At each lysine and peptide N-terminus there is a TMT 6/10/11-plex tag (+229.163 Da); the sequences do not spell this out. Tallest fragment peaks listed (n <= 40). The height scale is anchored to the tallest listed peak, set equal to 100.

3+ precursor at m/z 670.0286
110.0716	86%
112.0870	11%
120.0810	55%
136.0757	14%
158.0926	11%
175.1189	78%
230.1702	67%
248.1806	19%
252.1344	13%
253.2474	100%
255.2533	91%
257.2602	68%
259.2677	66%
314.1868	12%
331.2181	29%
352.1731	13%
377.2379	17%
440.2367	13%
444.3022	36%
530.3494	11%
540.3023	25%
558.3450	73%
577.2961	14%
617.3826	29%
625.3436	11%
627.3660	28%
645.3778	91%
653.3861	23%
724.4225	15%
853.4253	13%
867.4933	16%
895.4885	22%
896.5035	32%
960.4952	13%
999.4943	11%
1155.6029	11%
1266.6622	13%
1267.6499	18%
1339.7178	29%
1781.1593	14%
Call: TINSPPGLFFQHAGHR
P(correct): 99%
Cleavages seen: 9 of 15 | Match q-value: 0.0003 | Source protein: FVE (FVE, Q52ZH8) | Residues: 432-447 | Protein's organism: Pisum sativum | Measured neutral mass: 2007.064 Da | Residues whose order the peaks leave open: P5-G7, F9-Q11, A13-H15
Matched peaks:
110.0716,Imm-H
112.0870,Imm-R-NH3
120.0810,Imm-F
158.0926,y1-NH3+
175.1189,y1+
230.1702,whole tag
252.1344,internal PPG
331.2181,b1+
352.1731,y3-NH3+
440.2367,y4+
444.3022,b2+
530.3494,a3+
558.3450,b3+
577.2961,y5+
617.3826,a4+
627.3660,b4-H2O+
645.3778,b4+
724.4225,b5-H2O+
896.5035,b7+
999.4943,y8+

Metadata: Taxon: Lathyrus oleraceus subsp. oleraceus. Recorded for this sample: material: seed protein isolate. The enzyme used for digestion was trypsin. These spectra were measured on Q Exactive.